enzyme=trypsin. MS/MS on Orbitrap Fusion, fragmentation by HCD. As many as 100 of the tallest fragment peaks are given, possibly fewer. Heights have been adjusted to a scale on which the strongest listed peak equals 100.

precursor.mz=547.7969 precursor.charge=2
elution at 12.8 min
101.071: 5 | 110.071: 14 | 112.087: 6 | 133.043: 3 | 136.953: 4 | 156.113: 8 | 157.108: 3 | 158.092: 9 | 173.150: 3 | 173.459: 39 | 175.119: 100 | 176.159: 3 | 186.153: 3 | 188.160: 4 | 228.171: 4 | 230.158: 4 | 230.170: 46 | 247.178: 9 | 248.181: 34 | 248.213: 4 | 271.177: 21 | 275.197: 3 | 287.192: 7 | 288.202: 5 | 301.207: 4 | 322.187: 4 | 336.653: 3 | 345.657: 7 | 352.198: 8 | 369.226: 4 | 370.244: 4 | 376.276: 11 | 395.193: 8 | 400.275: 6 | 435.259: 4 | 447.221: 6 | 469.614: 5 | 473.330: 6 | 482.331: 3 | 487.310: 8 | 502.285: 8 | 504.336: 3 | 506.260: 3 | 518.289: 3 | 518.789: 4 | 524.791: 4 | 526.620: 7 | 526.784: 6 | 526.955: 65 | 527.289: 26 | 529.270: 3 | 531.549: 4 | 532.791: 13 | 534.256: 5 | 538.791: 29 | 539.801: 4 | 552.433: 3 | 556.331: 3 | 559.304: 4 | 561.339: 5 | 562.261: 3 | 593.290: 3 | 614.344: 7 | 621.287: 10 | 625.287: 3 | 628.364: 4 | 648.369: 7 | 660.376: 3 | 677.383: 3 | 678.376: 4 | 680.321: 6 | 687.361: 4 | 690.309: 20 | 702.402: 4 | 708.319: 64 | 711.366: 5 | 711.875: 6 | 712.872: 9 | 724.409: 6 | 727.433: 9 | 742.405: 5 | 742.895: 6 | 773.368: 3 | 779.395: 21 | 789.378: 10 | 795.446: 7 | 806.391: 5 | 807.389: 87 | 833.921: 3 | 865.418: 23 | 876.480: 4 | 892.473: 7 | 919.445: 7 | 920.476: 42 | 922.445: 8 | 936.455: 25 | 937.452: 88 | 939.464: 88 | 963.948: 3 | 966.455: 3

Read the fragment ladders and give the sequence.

Given a precursor m/z of 547.7969 and a charge of 2+, the neutral mass equals 1093.579 Da.

Start at 19.018 (water plus a proton) and follow the y series from the C-terminus:
y1 175.119: +156.101 = R
y2 288.202: +113.083 = L/I
y ion 561.339: +273.137 = an unread stretch
y ion 648.369: +87.030 = S
Going from the last y ion to the whole peptide (MH+): 446.22 = a gap that could be C(+57.02) + G, after taking off the terminal +229.16

For the b series, read from the N-terminus and start from a proton (1.007):
b1 287.192: +286.185 = G with the terminal +229.16
b2 447.221: +160.029 = C(+57.02)
b3 534.256: +87.035 = S
b4 621.287: +87.031 = S
b5 708.319: +87.032 = S
b6 807.389: +99.070 = V
b7 920.476: +113.087 = L/I
The whole peptide (MH+ - H2O) lies 156.10 above the last b ion, matching R

Match: [TMT6plex]-GC[Carbamidomethyl]SSSVLR, calculated mass 1093.575 Da. The ladders do not distinguish L from I.

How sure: 99%
What each peak is: [(112.087, "immonium R-NH3"), (133.043, "immonium C(cam)"), (157.108, "y1-H2O"), (158.092, "y1-NH3"), (175.119, "y1"), (230.170, "cleaved tag"), (271.177, "y2-NH3"), (287.192, "b1"), (288.202, "y2"), (370.244, "y3-NH3"), (447.221, "b2"), (506.260, "a3"), (534.256, "b3"), (538.791, "p-H2O++"), (561.339, "y5"), (593.290, "a4"), (621.287, "b4"), (648.369, "y6"), (680.321, "a5"), (690.309, "b5-H2O"), (708.319, "b5"), (779.395, "a6"), (789.378, "b6-H2O"), (807.389, "b6"), (892.473, "a7"), (920.476, "b7")]
Another precursor seems to contribute: [TMT6plex]-AAGGQLPPR (2+, m/z 548.33): y3 369.226, b5 614.344, y7 724.409, b6 727.433, y8 795.446